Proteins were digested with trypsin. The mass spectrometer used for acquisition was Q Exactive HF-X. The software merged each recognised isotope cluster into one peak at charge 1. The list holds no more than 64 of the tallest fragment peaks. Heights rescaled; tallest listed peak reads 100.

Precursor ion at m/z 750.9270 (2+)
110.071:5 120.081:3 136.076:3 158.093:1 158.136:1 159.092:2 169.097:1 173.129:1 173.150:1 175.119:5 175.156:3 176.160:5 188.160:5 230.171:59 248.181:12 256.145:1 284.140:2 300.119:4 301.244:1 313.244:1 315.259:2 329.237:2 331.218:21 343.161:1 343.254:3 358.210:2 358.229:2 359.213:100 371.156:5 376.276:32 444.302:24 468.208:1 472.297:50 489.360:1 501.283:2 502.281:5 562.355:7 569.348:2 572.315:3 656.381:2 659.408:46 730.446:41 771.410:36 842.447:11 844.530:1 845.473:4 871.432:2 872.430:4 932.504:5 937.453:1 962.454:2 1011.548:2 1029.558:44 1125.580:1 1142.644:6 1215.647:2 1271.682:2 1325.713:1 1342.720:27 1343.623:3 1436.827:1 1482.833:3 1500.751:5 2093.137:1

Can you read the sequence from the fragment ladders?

At charge 2+, a precursor m/z of 750.9270 gives a neutral mass of 1499.839 Da.

y series read C-terminus first; origin at water plus a proton (19.018):
y1 376.276: +357.258 = K(+229.16)
y2 562.355: +186.079 = W
y3 659.408: +97.053 = P
y4 730.446: +71.038 = A
y5 845.473: +115.027 = D
y6 932.504: +87.031 = S
y7 1029.558: +97.054 = P
y8 1142.644: +113.086 = L/I
MH+ - last y ion: 358.20 = E with the terminal +229.16

b ions read from the N-terminal end; the starting point is a proton (1.007):
b1 359.213: +358.206 = E with the terminal +229.16
b2 472.297: +113.084 = L/I
b3 569.348: +97.051 = P
b4 656.381: +87.033 = S
b5 771.410: +115.029 = D
b6 842.447: +71.037 = A
b8 1125.580: +283.133 = possibly P + W
From the final b ion to the full peptide (MH+, water subtracted): 357.26 = K(+229.16)

[+229.1629]-EIPSDAPWK[+229.1629], calculated mass 1499.839 Da, is the peptide that was matched. These steps cannot tell L from I.

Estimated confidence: 99%
Ion assignments: immonium W at 159.092; AP internal at 169.097; whole tag at 230.171; PW-CO internal at 256.145; PW internal at 284.140; PSD internal at 300.119; a1+ at 331.218; b1+ at 359.213; PSDA internal at 371.156; y1+ at 376.276; a2+ at 444.302; PSDAP internal at 468.208; b2+ at 472.297; y2+ at 562.355; b3+ at 569.348; b4+ at 656.381; y3+ at 659.408; y4+ at 730.446; b5+ at 771.410; b6+ at 842.447; y5+ at 845.473; y6+ at 932.504; y7-H2O+ at 1011.548; y7+ at 1029.558; b8+ at 1125.580; y8+ at 1142.644